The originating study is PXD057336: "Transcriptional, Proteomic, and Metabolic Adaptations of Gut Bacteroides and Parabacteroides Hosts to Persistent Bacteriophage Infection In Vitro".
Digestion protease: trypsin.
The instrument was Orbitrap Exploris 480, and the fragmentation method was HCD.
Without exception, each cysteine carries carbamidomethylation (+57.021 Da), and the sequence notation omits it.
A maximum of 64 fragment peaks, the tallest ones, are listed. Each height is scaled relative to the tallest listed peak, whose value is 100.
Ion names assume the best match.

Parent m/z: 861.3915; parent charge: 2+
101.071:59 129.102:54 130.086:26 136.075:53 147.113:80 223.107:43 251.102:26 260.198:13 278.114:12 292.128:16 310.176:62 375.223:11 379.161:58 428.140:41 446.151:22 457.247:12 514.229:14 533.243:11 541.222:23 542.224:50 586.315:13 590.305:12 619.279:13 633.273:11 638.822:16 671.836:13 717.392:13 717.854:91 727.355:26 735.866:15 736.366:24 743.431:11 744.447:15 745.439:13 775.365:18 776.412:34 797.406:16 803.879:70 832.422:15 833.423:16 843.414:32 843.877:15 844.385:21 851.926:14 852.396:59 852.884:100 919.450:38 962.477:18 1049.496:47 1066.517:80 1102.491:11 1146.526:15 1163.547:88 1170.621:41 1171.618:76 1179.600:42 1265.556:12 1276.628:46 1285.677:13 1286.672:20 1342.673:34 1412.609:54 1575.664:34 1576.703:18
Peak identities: y1 +K = 147.113 | y2 +Y = 310.176 | y3 +F = 457.247 | y5 +RY = 776.412 | y7 +AD = 962.477 | y8 +S = 1049.496 | y9 +N = 1163.547 | y10 +I = 1276.628 | y10^2 = 638.822 | y12^2 +GT = 717.854 | y13^2 +D = 775.365 | y14^2 +G = 803.879 | b5 = 446.151 | b11 = 1102.491 | b12 +Y = 1265.556 | b12^2 = 633.273 | b13 +F = 1412.609 | b14 +Y = 1575.664 | y1-H2O = 129.102 | y1-NH3 = 130.086 | y9-NH3 = 1146.526 | b5-H2O = 428.140 | b6-H2O = 541.222 | p-H2O^2 = 852.396 | p-NH3^2 = 852.884 | imm. Y = 136.075
Best hit: N[Deamidated]GDGTINSADRYFYK
Posterior probability: 0.99
Alternative assignments: none found
Mass error: -0.5 ppm; Explained intensity: 53%; Cleavages seen: 12 of 14; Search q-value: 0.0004